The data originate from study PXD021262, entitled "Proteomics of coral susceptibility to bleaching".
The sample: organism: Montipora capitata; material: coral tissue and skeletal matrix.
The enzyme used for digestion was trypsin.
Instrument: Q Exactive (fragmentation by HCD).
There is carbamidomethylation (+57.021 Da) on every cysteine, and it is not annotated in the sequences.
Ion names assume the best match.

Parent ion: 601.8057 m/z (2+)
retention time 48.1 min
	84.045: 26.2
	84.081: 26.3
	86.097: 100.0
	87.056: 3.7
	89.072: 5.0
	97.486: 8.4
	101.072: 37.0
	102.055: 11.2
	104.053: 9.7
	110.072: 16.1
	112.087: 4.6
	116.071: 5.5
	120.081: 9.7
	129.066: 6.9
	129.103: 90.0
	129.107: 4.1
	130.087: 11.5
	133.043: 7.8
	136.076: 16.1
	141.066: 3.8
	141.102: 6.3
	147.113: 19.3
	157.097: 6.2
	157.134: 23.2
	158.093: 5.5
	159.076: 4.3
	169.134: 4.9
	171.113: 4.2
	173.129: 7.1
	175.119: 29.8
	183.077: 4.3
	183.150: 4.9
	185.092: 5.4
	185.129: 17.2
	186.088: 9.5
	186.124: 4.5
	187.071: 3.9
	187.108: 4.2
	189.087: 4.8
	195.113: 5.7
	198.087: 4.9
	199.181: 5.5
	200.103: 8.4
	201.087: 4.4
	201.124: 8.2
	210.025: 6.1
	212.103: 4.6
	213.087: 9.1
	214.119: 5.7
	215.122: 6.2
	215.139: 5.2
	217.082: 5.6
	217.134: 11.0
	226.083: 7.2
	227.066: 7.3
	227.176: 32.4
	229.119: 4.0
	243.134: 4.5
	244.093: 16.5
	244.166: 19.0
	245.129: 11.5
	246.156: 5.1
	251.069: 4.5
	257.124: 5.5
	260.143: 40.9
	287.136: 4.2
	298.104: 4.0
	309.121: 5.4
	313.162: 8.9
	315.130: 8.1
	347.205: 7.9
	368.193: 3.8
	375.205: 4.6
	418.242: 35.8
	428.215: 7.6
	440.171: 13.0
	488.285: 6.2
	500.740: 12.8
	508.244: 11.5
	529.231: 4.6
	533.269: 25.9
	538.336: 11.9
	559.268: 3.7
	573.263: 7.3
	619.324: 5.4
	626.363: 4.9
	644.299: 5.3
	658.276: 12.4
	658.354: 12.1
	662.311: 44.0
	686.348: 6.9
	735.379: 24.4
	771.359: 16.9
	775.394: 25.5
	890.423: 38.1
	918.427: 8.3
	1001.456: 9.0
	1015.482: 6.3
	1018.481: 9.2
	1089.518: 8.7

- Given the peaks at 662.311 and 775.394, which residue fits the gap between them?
  Taking the difference yields 113.083, in agreement with leucine or isoleucine (L/I), residue mass 113.084.

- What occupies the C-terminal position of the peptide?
  Arginine, R.

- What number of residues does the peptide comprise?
  11 residues in total.

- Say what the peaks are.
  immonium E-H2O 84.045 | immonium L/I 86.097 | immonium Q 101.072 | immonium E 102.055 | immonium R-NH3 112.087 | a2 157.134 | y1-NH3 158.093 | y1 175.119 | b2 185.129 | y2 246.156 | AQD internal 315.130 | y3 347.205 | y4 418.242 | b4 428.215 | y9-H2O++ 500.740 | y5 533.269 | y6-H2O 644.299 | y6 662.311 | y7 775.394 | y8 890.423 | y9-NH3 1001.456 | y9 1018.481 | y10 1089.518

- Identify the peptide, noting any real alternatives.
  1. LAQDIEDATAR (99%)

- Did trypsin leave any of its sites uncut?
  None.

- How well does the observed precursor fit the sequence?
  Taking 601.8042 as the calculated m/z, the error equals +2.5 ppm.